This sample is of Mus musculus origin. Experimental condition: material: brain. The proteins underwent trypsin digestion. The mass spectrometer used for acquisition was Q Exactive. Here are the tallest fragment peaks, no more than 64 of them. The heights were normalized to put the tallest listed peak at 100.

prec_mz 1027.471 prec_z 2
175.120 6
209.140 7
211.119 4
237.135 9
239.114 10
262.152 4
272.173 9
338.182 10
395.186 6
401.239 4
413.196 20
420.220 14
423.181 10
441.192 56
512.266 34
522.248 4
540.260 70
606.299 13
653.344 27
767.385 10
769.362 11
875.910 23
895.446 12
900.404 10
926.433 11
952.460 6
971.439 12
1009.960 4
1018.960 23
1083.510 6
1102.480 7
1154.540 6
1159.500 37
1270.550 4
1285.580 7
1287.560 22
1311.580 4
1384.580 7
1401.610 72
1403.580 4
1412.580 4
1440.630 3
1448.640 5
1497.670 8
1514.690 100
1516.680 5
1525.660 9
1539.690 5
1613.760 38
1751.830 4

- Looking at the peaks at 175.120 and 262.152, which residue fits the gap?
  The gap amounts to 87.032; the matching residue is serine (S) at residue mass 87.032.

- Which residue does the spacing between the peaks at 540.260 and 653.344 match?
  Peak-to-peak difference 113.084; matches leucine or isoleucine (L/I), residue mass 113.084.

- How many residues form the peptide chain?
  Length: 18 residues.

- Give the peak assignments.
  - 175.120: y1
- 262.152: y2
- 420.220: y4
- 606.299: y5
- 769.362: y6
- 900.404: y7
- 971.439: y8
- 1102.480: y9
- 1159.500: y10
- 1287.560: y11
- 1401.610: y12
- 1514.690: y13
- 1613.760: y14
- 875.910: y15 2+
- 926.433: y16 2+
- 441.192: b4
- 540.260: b5
- 653.344: b6
- 767.385: b7
- 895.446: b8
- 952.460: b9
- 1083.510: b10
- 1154.540: b11
- 1285.580: b12
- 1448.640: b13
- 1384.580: y12-NH3
- 1497.670: y13-NH3
- 423.181: b4-H2O
- 522.248: b5-H2O
- 413.196: a4
- 512.266: a5
- 1018.960: prec-NH3 2+
- 209.140: internal-HV-CO
- 211.119: internal-TH-CO
- 237.135: internal-HV
- 239.114: internal-TH
- 338.182: internal-THV

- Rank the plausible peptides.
  1) AMTHVINQGMAMYWGTSR (99%)

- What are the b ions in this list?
  b4, b5, b6, b7, b8, b9, b10, b11, b12 and b13.

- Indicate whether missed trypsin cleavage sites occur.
  Zero missed sites.

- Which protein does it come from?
  Voltage-gated potassium channel subunit beta-1 (Kcnab1, P63143), residues 206 to 223 (other genes whose proteins hold it: 1).

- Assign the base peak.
  That peak, m/z 1514.690, is y13: the last 13 residues (INQGMAMYWGTSR), charge 1+.